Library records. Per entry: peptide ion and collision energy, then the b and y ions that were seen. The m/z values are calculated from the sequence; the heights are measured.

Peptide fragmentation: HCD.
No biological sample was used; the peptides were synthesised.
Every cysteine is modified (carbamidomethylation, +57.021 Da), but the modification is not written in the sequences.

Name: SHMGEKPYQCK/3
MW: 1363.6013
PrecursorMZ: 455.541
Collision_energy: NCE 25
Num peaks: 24
147.113 105 y1
207.084 17 b4++
225.098 572 b2
307.143 195 y2
335.652 25 b6++
348.163 357 y5++
356.139 145 b3
384.179 32 b7++
412.210 42 y6++
413.160 41 b4
435.202 40 y3
465.711 11 b8++
476.731 11 y7++
505.242 302 y8++
529.740 15 b9++
542.203 149 b5
570.762 999 y9++
598.265 90 y4
609.755 21 b10++
639.292 20 y10++
670.298 72 b6
695.318 360 y5
823.413 16 y6
1009.477 18 y8

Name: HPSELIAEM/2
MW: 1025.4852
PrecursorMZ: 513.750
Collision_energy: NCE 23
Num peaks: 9
150.058 574 y1
279.101 222 y2
350.138 150 y3
374.703 210 b7++
463.222 214 y4
564.278 142 b5
677.362 727 b6
748.399 831 b7
877.441 999 b8

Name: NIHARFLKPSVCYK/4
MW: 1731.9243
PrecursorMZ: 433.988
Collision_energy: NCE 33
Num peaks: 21
147.113 374 y1
228.134 70 b2
235.607 19 y3++
296.669 25 b5++
310.176 304 y2
365.193 69 b3
377.184 813 y6++
433.241 19 y10+++
441.231 51 y7++
456.920 178 y11+++
470.207 588 y3
502.606 706 y12+++
540.301 65 y13+++
569.275 280 y4
592.331 37 b5
649.358 20 y10++
656.307 557 y5
684.876 222 y11++
753.360 999 y6
852.484 37 b7
881.455 44 y7

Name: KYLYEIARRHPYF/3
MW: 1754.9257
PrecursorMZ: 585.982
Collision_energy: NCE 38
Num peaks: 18
166.086 21 y1
292.166 27 b2
329.150 55 y2
405.250 13 b3
426.202 122 y3
441.242 10 b7++
473.754 8 y7++
519.293 5 b8++
530.296 132 y8++
563.261 29 y4
594.817 52 y9++
597.343 6 b9++
676.349 243 y10++
719.362 30 y5
732.891 760 y11++
814.423 999 y12++
881.477 12 b7
946.501 6 y7

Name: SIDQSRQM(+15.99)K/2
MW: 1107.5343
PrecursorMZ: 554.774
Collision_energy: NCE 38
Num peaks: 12
147.113 264 y1
201.123 614 b2
294.148 72 y2
316.150 196 b3
397.203 144 y6++
454.716 248 y7++
578.308 83 y4
665.340 378 y5
687.342 181 b6
793.398 332 y6
815.401 180 b7
908.425 999 y7

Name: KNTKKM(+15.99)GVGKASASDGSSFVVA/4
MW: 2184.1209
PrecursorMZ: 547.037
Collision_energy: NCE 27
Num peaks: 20
189.123 688 y2
288.192 19 y3
452.258 16 b8++
472.288 9 b4
507.268 12 b15+++
526.275 20 b16+++
555.286 120 b17+++
584.297 764 b18+++
633.319 999 b19+++
659.369 18 b13++
666.342 663 b20+++
666.346 663 y7
699.365 31 b21+++
702.885 21 b14++
760.398 54 b15++
788.909 25 b16++
832.425 69 b17++
875.941 487 b18++
949.475 890 b19++
999.010 52 b20++